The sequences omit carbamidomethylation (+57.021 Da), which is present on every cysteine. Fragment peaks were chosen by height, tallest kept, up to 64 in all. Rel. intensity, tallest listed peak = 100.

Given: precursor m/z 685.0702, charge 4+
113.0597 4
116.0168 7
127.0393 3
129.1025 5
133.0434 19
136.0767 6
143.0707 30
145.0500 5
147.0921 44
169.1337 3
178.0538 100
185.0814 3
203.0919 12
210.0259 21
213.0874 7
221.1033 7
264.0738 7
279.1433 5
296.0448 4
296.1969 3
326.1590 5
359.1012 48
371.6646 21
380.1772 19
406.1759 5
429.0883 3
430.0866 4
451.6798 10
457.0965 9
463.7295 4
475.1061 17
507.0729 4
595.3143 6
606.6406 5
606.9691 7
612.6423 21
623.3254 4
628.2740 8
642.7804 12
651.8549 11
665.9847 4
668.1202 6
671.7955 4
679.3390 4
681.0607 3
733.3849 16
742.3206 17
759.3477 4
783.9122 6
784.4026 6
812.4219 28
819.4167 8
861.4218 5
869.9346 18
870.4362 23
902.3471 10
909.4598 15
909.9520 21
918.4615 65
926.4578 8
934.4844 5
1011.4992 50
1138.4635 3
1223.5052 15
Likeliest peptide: VPVDGCNCPDGTYLNQKGECVRKA (fairly confident)
Modifications: only the fixed ones
Elemental formula: C112H181N35O39S3
Monoisotopic mass: 2736.2418 Da
Share of listed intensity explained: 36%
Backbone bonds with an ion: 11 of 23
Species: Homo sapiens
Identified fragments:
* 819.4167 = y7
* 595.3143 = y10(2+)
* 651.8549 = y11(2+)
* 733.3849 = y12(2+)
* 783.9122 = y13(2+)
* 812.4219 = y14(2+)
* 869.9346 = y15(2+)
* 918.4615 = y16(2+)
* 612.6423 = y16(3+)
* 665.9847 = y17(3+)
* 296.1969 = b3
* 628.2740 = b6
* 742.3206 = b7
* 902.3471 = b8
* 861.4218 = y15-NH3(2+)
* 909.4598 = y16-H2O(2+)
* 909.9520 = y16-NH3(2+)
* 169.1337 = a2
* 133.0434 = C(cam) immonium
* 136.0767 = Y immonium
* 870.4362 = y15(2+)+i

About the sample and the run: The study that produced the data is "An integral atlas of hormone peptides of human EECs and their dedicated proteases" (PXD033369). organism=Homo sapiens. Conditions of this sample: genotype: wild type. Protease treatment was omitted before the peptides were measured. Data were collected on Orbitrap Exploris 480.